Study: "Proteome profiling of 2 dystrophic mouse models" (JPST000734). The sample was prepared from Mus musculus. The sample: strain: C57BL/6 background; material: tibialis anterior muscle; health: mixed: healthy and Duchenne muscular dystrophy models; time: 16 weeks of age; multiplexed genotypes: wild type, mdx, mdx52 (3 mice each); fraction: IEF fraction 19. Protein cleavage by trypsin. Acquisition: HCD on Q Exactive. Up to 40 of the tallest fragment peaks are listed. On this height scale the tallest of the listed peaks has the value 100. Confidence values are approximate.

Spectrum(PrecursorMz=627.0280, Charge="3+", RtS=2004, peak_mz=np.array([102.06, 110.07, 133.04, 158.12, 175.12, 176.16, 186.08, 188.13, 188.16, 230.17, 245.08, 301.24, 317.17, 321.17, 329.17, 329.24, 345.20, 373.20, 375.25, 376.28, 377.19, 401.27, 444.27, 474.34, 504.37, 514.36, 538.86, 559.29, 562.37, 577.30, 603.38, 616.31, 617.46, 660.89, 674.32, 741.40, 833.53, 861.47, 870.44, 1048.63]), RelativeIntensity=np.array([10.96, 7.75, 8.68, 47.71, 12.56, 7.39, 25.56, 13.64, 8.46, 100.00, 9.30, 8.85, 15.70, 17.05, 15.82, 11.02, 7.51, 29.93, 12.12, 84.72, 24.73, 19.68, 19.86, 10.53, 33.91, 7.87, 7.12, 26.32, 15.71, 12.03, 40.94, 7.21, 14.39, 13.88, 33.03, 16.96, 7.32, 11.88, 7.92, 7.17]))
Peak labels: 376.28: y1 +K(tmt), 474.34: y4^2 +TIK(tmt), 538.86: y5^2 +E, 603.38: y6^2 +E, 660.89: y7^2 +N(deam), 329.24: b1 +(tmt)-V, 444.27: b2 +D, 559.29: b3 +D, 674.32: b4 +N(deam), 301.24: a1, 102.06: imm(E), 230.17: cleaved tag
Suggested sequence: (tmt)-VDDN(deam)EETIK(tmt)K(tmt)
Estimated probability: 0.99
Modified residues: a TMT 6/10/11-plex tag on the N-terminus, deamidation on N4, a TMT 6/10/11-plex tag on K9 and a TMT 6/10/11-plex tag on K10 | Precursor mass error: +3.6 ppm | Cleavages seen: 7 of 9 | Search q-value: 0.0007 | Species: Mus musculus | Measured neutral mass: 1878.062 Da